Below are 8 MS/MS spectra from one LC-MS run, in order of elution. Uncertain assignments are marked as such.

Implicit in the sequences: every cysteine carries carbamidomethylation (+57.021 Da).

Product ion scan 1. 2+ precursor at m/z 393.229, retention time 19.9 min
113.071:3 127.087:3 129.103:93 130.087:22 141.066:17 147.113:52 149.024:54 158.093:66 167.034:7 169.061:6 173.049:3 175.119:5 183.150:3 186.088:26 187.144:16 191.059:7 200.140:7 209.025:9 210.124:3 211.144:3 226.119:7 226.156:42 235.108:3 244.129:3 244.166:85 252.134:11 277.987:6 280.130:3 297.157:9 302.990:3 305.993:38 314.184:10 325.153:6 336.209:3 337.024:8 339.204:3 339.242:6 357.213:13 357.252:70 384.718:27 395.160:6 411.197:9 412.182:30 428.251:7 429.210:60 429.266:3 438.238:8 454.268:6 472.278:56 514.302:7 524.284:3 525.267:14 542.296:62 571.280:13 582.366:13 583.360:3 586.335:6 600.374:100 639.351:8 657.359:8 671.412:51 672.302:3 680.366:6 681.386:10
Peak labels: 147.113 y1 +K, 244.166 y2 +P, 357.252 y3 +L, 472.278 y4 +D, 600.374 y5 +K, 671.412 y6 +A, 336.209 y6^2+, 186.088 b2 +NA, 314.184 b3 +K, 429.210 b4 +D, 542.296 b5 +L, 639.351 b6 +P, 129.103 y1-H2O, 130.087 y1-NH3, 226.156 y2-H2O, 339.242 y3-H2O, 454.268 y4-H2O, 582.366 y5-H2O, 169.061 b2-NH3, 297.157 b3-NH3, 411.197 b4-H2O, 412.182 b4-NH3, 524.284 b5-H2O, 525.267 b5-NH3, 158.093 a2, 514.302 a5, 384.718 p-NH3^2+, 183.150 int LP-CO, 200.140 int AK, 211.144 int LP, 244.129 int KD, 357.213 int KDL, 428.251 int AKDL
Best match: NAKDLPK, very strong

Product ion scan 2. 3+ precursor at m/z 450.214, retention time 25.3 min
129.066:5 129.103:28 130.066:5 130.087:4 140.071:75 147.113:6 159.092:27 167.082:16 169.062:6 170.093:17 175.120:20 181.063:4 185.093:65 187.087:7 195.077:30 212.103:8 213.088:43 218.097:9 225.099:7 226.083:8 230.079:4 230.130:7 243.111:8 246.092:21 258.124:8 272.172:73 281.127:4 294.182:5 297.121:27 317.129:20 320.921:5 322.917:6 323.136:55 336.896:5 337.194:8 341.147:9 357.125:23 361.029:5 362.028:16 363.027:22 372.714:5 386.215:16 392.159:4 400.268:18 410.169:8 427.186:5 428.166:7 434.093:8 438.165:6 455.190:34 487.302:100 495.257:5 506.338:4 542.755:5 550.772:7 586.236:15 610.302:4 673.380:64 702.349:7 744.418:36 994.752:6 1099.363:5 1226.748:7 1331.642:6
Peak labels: 175.120 y1 +R, 272.172 y2 +P, 400.268 y3 +K, 487.302 y4 +S, 673.380 y5 +W, 337.194 y5^2+, 744.418 y6 +A, 372.714 y6^2+, 495.257 y8^2+ +NM, 550.772 y9-NH3^2+, 213.088 b2-H2O, 341.147 b3-H2O, 455.190 b4-H2O, 586.236 b5-H2O, 218.097 int NM-CO, 230.130 int AW-CO, 243.111 int QN, 246.092 int NM, 258.124 int AW, 317.129 int NMA, 159.092 immonium W
Best match: ETQNMAWSKPR selected as M+1, moderate; or ETQ(+0.98)NMAWSKPR, very weak; or ETQN(+0.98)MAWSKPR, very weak

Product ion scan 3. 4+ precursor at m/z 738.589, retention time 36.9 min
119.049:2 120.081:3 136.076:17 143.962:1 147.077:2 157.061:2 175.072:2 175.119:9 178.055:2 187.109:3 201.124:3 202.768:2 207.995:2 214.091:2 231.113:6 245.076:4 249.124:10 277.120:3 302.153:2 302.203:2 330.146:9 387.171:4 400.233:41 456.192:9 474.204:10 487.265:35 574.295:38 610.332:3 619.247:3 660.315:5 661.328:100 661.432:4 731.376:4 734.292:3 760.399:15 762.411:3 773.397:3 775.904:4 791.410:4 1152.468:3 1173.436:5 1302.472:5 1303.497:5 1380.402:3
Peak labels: 175.119 y1 +R, 400.233 y3 +PQ, 487.265 y4 +S, 574.295 y5 +S, 661.328 y6 +S, 760.399 y7 +V, 775.904 y14^2+, 277.120 b2 +EF, 1173.436 b11, 1302.472 b12 +E, 330.146 b3-H2O, 387.171 b4-H2O, 474.204 b5-H2O, 249.124 a2, 147.077 int SS-CO, 157.061 int SS-H2O, 175.072 int SS, 187.109 int VS, 201.124 int SL, 245.076 int DE, 120.081 immonium F, 136.076 immonium Y
Best match: EFAGSYNSSDDEVYSRPSSLVSSSPQR, strong

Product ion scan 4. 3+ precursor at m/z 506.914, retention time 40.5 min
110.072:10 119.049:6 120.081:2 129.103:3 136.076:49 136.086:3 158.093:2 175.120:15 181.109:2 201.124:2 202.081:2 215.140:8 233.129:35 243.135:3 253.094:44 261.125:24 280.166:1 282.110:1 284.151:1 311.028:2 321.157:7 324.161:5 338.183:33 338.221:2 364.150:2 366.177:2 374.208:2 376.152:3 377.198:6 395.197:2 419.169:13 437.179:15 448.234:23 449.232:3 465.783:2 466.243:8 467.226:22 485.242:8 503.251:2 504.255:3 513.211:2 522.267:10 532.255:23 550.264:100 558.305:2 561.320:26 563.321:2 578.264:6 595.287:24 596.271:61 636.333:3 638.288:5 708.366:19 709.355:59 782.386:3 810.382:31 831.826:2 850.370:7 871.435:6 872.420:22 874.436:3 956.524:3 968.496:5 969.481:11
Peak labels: 175.120 y1 +R, 338.183 y2 +Y, 467.226 y3 +Q(+0.98), 596.271 y4 +E, 709.355 y5 +L, 872.420 y6 +Y, 485.242 y7^2+ +P, 253.094 b2 +HD, 437.179 b4 +PS, 550.264 b5 +L, 324.161 b6^2+ +P, 810.382 b7 +Y, 158.093 y1-NH3, 321.157 y2-NH3, 578.264 y4-H2O, 419.169 b4-H2O, 532.255 b5-H2O, 522.267 a5, 782.386 a7, 201.124 int SL, 215.140 int LE-CO, 233.129 int PY-CO, 243.135 int LE, 261.125 int PY, 374.208 int LPY, 503.251 int PYLE, 110.072 immonium H, 136.076 immonium Y
Best match: HDPSLPYLEQ(+0.98)YR, very strong

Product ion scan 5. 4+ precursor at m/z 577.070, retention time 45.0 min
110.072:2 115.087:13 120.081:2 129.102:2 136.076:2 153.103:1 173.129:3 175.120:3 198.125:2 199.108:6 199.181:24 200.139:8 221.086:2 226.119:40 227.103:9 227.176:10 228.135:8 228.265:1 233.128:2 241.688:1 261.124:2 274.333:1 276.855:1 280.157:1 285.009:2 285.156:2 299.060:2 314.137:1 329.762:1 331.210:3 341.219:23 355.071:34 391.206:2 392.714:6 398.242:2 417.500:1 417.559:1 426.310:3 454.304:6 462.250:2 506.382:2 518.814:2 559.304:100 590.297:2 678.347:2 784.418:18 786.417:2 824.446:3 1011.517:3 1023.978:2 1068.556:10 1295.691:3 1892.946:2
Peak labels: 175.120 y1 +R, 331.210 y3 +GV, 462.250 y4 +M, 559.304 y5 +P, 280.157 y5^2+, 784.418 y7 +PQ, 392.714 y7^2+, 227.176 b2 +II, 341.219 b3 +N, 454.304 b4 +L, 199.181 a2, 426.310 a4, 198.125 int PQ-CO, 199.108 int PE-CO, 200.139 int IN-CO, 226.119 int PQ, 227.103 int PE, 228.135 int IN, 285.156 int NLG, 314.137 int SPE, 398.242 int INLG, 110.072 immonium H
Best match: IINLGPVHPGPLSPEPQPMGVR, strong

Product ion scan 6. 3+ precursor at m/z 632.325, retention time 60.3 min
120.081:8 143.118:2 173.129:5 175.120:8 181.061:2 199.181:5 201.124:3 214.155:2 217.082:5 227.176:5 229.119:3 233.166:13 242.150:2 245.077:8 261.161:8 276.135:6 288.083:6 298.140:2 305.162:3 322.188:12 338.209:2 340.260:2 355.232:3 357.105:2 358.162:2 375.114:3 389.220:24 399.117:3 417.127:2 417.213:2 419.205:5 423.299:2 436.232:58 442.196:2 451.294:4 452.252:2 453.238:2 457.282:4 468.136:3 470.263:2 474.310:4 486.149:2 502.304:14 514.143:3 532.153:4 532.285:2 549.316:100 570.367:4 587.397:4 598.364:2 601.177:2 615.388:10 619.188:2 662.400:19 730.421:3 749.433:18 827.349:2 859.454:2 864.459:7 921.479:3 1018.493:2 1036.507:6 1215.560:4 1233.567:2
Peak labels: 175.120 y1 +R, 322.188 y2 +F, 436.232 y3 +N, 549.316 y4 +I, 662.400 y5 +L, 749.433 y6 +S, 864.459 y7 +D, 921.479 y8 +G, 1036.507 y9 +N(+0.98), 261.161 b2 +LF, 389.220 b3 +Q, 502.304 b4 +L, 615.388 b5 +L, 730.421 b6 +D, 859.454 b7 +E, 1233.567 b11, 305.162 y2-NH3, 419.205 y3-NH3, 532.285 y4-NH3, 1018.493 y9-H2O, 598.364 b5-NH3, 1215.560 b11-H2O, 233.166 a2, 474.310 a4, 587.397 a5, 173.129 int SL-CO, 199.181 int LL-CO, 201.124 int SL, 214.155 int QL-CO, 217.082 int DE-CO, 227.176 int LL, 229.119 int LD, 242.150 int QL, 245.077 int DE, 276.135 int FQ, 288.083 int N(+0.98)GD, 355.232 int QLL, 358.162 int LDE, 375.114 int N(+0.98)GDS, 417.127 int DEN(+0.98)G, 470.263 int QLLD, 120.081 immonium F
Best match: LFQLLDEN(+0.98)GDSLINFR, very strong

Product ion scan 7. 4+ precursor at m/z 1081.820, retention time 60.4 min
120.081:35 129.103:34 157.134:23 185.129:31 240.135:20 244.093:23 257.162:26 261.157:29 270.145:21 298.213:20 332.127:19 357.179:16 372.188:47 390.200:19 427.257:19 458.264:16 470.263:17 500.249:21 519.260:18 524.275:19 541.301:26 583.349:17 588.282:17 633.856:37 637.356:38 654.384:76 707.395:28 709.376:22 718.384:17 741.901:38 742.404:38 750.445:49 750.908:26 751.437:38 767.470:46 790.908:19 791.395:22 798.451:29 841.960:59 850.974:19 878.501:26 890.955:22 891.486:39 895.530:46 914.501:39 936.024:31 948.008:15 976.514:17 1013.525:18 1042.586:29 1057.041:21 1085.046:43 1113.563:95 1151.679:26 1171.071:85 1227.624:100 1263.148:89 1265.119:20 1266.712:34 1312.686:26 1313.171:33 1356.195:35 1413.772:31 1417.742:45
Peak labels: 261.157 y2 +NK, 390.200 y3 +E, 718.384 y6 +QTV, 914.501 y8 +PV, 1042.586 y9 +K, 1417.742 y12 +PYD, 709.376 y12^2+, 790.908 y13^2+ +Y, 890.955 y15^2+ +VT, 1085.046 y19^2+, 1113.563 y20^2+ +G, 1171.071 y21^2+ +D, 1227.624 y22^2+ +L, 1263.148 y23^2+ +A, 1312.686 y24^2+ +V, 1356.195 y25^2+ +S, 185.129 b2 +AI, 298.213 b3 +I, 427.257 b4 +E, 541.301 b5 +N, 654.384 b6 +L, 767.470 b7 +I, 895.530 b8 +Q, 1151.679 b10 +KQ, 1266.712 b11 +D, 633.856 b11^2+, 1413.772 b12 +F, 707.395 b12^2+, 750.908 b13^2+ +S, 850.974 b15^2+ +LS, 936.024 b17^2+ +VA, 129.103 y1-H2O, 372.188 y3-H2O, 524.275 b5-NH3, 637.356 b6-NH3, 750.445 b7-NH3, 878.501 b8-NH3, 741.901 b13-H2O^2+, 742.404 b13-NH3^2+, 798.451 b14-H2O^2+, 841.960 b15-H2O^2+, 891.486 b16-H2O^2+, 157.134 a2, 244.093 int EN, 257.162 int QK, 357.179 int IEN, 470.263 int IIEN, 500.249 int QKQD, 519.260 int KQDF, 120.081 immonium F
Best match: AIIENLIQKQDFSLSVALDGGSMLVTYPYDKPVQTVENK, very strong

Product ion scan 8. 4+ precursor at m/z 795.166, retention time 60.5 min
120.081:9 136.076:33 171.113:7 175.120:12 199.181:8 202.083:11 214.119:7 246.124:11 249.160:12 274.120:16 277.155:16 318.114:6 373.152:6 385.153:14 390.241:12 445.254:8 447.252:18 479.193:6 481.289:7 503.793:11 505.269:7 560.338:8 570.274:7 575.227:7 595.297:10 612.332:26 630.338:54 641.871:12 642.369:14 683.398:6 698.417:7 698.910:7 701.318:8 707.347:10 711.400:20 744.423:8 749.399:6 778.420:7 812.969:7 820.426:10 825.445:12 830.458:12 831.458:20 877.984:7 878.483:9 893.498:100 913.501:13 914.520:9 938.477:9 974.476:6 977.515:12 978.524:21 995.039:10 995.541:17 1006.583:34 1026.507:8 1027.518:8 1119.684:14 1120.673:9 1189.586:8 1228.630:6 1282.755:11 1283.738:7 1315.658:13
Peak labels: 175.120 y1 +R, 445.254 y4 +QAA, 893.498 y8, 447.252 y8^2+, 1006.583 y9 +L, 503.793 y9^2+, 1119.684 y10 +I, 560.338 y10^2+, 641.871 y11^2+ +Y, 698.417 y12^2+ +L, 877.984 y15^2+ +MDL, 913.501 y16^2+ +A, 995.039 y17^2+ +Y, 481.289 b5, 612.332 b6 +M, 711.400 b7 +V, 825.445 b8 +N, 1026.507 b10 +SN, 1189.586 b11 +Y, 595.297 b11^2+, 202.083 int NS, 214.119 int VN, 249.160 int LY-CO, 277.155 int LY, 318.114 int AMD, 390.241 int LLY, 479.193 int NSNY, 505.269 int DLLY, 136.076 immonium Y, 642.369 y11^2+ isotope, 878.483 y15^2+ isotope, 995.541 y17^2+ isotope, 1027.518 b10 isotope
Best match: GRGPLMVNSNYYAMDLLYILPTHIQAAR, very strong

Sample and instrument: The sample originates from Homo sapiens. The enzyme used for digestion was trypsin. Spectra were acquired by HCD fragmentation.